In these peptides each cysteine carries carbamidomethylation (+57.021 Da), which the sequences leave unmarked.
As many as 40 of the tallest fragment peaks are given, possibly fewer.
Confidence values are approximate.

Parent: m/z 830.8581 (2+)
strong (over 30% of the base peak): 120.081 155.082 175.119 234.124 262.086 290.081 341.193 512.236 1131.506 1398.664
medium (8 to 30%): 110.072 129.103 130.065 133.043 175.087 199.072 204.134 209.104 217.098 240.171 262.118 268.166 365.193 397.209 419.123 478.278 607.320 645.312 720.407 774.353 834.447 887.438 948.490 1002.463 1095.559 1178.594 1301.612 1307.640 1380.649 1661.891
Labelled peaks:
  175.12 y1
  365.19 y2
  478.28 y3
  607.32 y4
  720.41 y5
  834.45 y6
  948.49 y7
  1095.56 y8
  290.08 b2
  419.12 b3
  1178.59 y9-CH4SO
  1307.64 y10-CH4SO
  133.04 a1
  262.09 a2
  120.08 imm(F)
Sequence: CEEM(ox)FNNLEIW(kyn)R [good]
PTMs: oxidation on M4 and oxidation to kynurenine on W11
Elemental formula: C70H105N19O24S2
Error: -0.3 ppm
Intensity explained: 36%
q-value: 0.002

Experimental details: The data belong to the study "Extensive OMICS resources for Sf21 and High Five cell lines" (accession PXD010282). Organisms in this study: Spodoptera frugiperda and Trichoplusia ni. Experimental condition: strain: Sf21; material: cells; extract: tryptic peptides, high pH reversed-phase prefractionated; method: MaxQuant Andromeda peak list, HCD FTMS. Protein digestion was performed with trypsin. Processing: isotope clusters collapsed and converted to charge 1; other peaks left as measured.